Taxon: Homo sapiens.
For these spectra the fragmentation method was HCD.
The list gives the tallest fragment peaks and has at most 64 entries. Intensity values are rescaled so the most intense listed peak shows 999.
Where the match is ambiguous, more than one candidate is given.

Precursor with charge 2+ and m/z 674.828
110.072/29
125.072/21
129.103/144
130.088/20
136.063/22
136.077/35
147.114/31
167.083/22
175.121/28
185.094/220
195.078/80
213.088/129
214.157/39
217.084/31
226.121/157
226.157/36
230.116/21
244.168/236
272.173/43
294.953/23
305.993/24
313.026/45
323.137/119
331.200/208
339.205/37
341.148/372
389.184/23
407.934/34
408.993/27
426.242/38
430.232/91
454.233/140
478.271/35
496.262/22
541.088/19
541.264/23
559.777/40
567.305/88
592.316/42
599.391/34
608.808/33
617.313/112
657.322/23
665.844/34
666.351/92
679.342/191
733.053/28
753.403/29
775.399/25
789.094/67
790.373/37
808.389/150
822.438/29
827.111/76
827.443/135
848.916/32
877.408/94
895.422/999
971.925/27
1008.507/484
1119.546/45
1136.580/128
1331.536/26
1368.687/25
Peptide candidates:
* DPQISESNFSPK, 99%
Modifications: none; Chemical formula: C58H89N15O22; Calculated mass: 1347.6307 Da; Explained intensity: 76%; From protein: ADP-ribose pyrophosphatase, mitochondrial (NUDT9, Q9BW91); Species: Homo sapiens; Residues the ladder does not order: none
Interpreted peaks: 895.422 -> y8, 1008.507 -> y9, 341.148 -> b3, 244.168 -> y2, 185.094 -> a2, 331.200 -> y3, 679.342 -> y6, 226.121 -> int. PQ, 808.389 -> y7, 129.103 -> y1-H2O, 454.233 -> b4, 213.088 -> b2, 1136.580 -> y10, 323.137 -> b3-H2O, 617.313 -> y11^2+, 877.408 -> y8-H2O, 195.078 -> b2-H2O, 1119.546 -> y10-NH3, 592.316 -> y5, 559.777 -> y10-H2O^2+, 790.373 -> y7-H2O, 339.205 -> int. PQI, 226.157 -> y2-H2O, 478.271 -> y4, 608.808 -> y11-NH3^2+, 147.114 -> y1, 217.084 -> int. SE, 541.264 -> b5, 130.088 -> y1-NH3